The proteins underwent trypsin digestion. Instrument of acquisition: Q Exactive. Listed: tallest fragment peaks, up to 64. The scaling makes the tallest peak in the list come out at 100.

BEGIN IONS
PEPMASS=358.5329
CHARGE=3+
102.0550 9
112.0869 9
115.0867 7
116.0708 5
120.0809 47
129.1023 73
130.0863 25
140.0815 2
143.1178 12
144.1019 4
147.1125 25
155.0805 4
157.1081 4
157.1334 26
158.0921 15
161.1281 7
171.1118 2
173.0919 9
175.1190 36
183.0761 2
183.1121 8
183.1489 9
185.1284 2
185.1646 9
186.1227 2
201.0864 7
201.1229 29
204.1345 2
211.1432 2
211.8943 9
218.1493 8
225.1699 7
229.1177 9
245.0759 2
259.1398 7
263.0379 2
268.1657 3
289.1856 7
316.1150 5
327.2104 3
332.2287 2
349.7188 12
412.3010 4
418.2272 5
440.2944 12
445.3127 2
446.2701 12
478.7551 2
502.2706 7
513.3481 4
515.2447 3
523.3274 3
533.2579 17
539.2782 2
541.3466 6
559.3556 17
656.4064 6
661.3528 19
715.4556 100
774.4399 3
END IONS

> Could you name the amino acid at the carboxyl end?
K = lysine.

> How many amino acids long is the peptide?
A total of 10 residues.

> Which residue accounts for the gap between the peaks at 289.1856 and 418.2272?
The difference is 129.0416, which corresponds to glutamate (E), residue mass 129.0426.

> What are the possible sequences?
VEALKDEAAK
Confidence: 99%
Other candidates: nothing close

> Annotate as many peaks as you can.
[(147.1125, "y1"), (218.1493, "y2"), (289.1856, "y3"), (418.2272, "y4"), (533.2579, "y5"), (661.3528, "y6"), (774.4399, "y7"), (229.1177, "b2"), (129.1023, "y1-H2O"), (130.0863, "y1-NH3"), (515.2447, "y5-H2O"), (478.7551, "y9-H2O++"), (523.3274, "b5-H2O"), (201.1229, "a2"), (316.1150, "int(DEA)"), (102.0550, "imm E")]